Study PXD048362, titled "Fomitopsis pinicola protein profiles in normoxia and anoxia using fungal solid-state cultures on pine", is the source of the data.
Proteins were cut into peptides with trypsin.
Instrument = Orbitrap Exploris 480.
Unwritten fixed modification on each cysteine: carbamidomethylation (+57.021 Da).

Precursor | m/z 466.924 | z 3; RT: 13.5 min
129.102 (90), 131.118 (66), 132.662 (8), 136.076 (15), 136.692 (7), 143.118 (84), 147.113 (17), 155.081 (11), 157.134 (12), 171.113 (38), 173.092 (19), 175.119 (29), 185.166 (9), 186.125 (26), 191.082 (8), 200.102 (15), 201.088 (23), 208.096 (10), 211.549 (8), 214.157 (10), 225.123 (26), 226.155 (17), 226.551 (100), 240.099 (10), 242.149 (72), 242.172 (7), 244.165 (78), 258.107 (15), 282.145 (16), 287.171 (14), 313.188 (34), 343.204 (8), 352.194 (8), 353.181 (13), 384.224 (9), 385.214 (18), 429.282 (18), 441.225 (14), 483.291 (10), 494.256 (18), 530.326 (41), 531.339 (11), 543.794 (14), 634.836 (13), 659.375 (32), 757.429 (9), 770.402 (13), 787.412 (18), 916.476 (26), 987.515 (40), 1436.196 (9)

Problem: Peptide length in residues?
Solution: 13 residues in total.

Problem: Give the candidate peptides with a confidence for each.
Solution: LQAVAEQETGKPK (prob. 99%)

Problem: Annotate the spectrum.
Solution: y1 147.113, y2 244.165, y4 429.282, y5 530.326, y6 659.375, y8 916.476, y9 987.515, y9(2+) 494.256, y10(2+) 543.794, b2 242.149, b3 313.188, b5 483.291, y1-H2O 129.102, y2-H2O 226.155, y7-NH3 770.402, y7-H2O(2+) 385.214, y12-NH3(2+) 634.836, b2-NH3 225.123, a2 214.157, int(TGK) 287.171, int(TGKP) 384.224

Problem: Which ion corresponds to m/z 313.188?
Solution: mz=313.188; ion=b3; description=the first 3 residues (LQA), charge 1+